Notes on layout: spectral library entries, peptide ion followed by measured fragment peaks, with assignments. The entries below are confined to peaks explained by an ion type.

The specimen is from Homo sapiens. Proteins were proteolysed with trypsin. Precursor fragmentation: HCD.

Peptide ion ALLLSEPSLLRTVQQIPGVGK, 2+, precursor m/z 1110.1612
* 129.102;21 "y1-H2O"
* 155.082;38 "PG internal"
* 157.133;27 "a2"
* 185.128;69 "b2"
* 186.124;13 "y2-H2O"
* 204.134;87 "y2"
* 254.149;50 "PGV internal"
* 298.212;160 "b3"
* 303.203;44 "y3"
* 311.171;34 "PGVG internal"
* 329.182;53 "TVQ internal"
* 360.224;26 "y4"
* 367.234;23 "IPGV internal"
* 383.302;17 "a4"
* 411.297;33 "b4"
* 457.277;999 "y5"
* 480.318;14 "b5-H2O"
* 498.330;23 "b5"
* 570.362;68 "y6"
* 609.360;37 "b6-H2O"
* 627.370;29 "b6"
* 698.419;19 "y7"
* 796.977;97 "y15++"
* 816.971;14 "b15-NH3++"
* 825.482;63 "b15++"
* 861.504;14 "y16++"
* 882.022;23 "b16++"
* 905.016;27 "y17++"
* 961.555;29 "y18++"
* 1009.097;14 "y19-H2O++"
* 1018.099;26 "y19++"
* 1101.156;34 "p-H2O++"
* 1101.653;57 "p-NH3++"
* 1182.694;19 "y11"
* 1193.722;17 "b11"
* 1295.774;20 "y12"
* 1521.900;37 "b14"
* 1592.947;128 "y15"
* 1649.968;55 "b15"
* 1735.048;108 "a16"
* 1763.043;368 "b16"
Estimated probability: 99%

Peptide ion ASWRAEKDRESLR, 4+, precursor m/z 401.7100
* 102.055;20 "imm E"
* 112.087;25 "imm R-NH3"
* 131.082;94 "a2"
* 158.093;16 "y1-NH3"
* 159.077;45 "b2"
* 159.092;27 "imm W"
* 173.129;117 "SL-CO internal"
* 175.119;115 "y1"
* 201.123;20 "SL internal"
* 330.693;87 "y5++"
* 383.954;24 "y12++++"
* 384.205;36 "y12++++ iso1"
* 388.208;16 "y6++"
* 420.566;45 "y10+++"
* 452.255;52 "y7++"
* 482.592;548 "y11+++"
* 511.603;999 "y12+++"
* 552.293;45 "y9++"
* 621.832;19 "y10-NH3++"
* 622.333;20 "y10-NH3++ iso1"
Estimated probability: 90%

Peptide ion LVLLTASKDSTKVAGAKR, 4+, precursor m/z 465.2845
* 143.118;48 "VA-CO internal"
* 171.113;61 "VA internal"
* 175.119;241 "y1"
* 185.165;999 "a2"
* 187.144;63 "LT-CO internal"
* 199.181;485 "LL-CO internal"
* 200.139;73 "AK internal"
* 213.160;382 "b2"
* 215.140;73 "LT internal"
* 227.176;220 "LL internal"
* 301.193;60 "y6++"
* 326.245;48 "b3"
* 431.274;102 "y4"
* 440.255;55 "y13+++"
* 459.281;61 "y9++"
* 473.936;242 "y14+++"
* 502.310;254 "y5"
* 511.631;201 "y15+++"
* 516.795;75 "y10++"
* 549.326;338 "y16+++"
* 549.660;412 "y16+++ iso1"
* 580.840;65 "y11++"
* 582.348;85 "y17+++"
* 601.379;173 "y6"
* 624.358;157 "y12++"
* 659.877;264 "y13++"
* 701.397;59 "y14-H2O++"
* 701.892;59 "y14-NH3++"
* 710.401;754 "y14++"
* 766.943;234 "y15++"
Estimated probability: 99%

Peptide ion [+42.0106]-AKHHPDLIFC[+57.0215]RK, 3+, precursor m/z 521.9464
* 110.072;316 "imm H"
* 120.081;188 "imm F"
* 129.103;999 "y1-H2O"
* 130.087;67 "y1-NH3"
* 147.113;88 "y1"
* 185.093;52 "PD-CO internal"
* 213.087;104 "PD internal"
* 275.126;110 "HH internal"
* 305.661;55 "y4++"
* 326.173;41 "PDL internal"
* 361.199;87 "b3-H2O"
* 364.678;178 "b6++"
* 418.745;44 "y6++"
* 421.220;162 "b7++"
* 463.246;55 "y3"
* 477.767;35 "b8++"
* 488.273;72 "a4"
* 498.258;39 "b4-H2O"
* 515.941;42 "p-H2O+++"
* 516.269;164 "b4"
* 524.785;164 "y8++"
* 593.319;74 "y9++"
* 610.314;283 "y4"
* 661.849;43 "y10++"
* 723.398;111 "y5"
* 836.483;95 "y6"
* 841.430;40 "b7"
* 951.510;39 "y7"
* 1048.563;95 "y8"
Estimated probability: 99%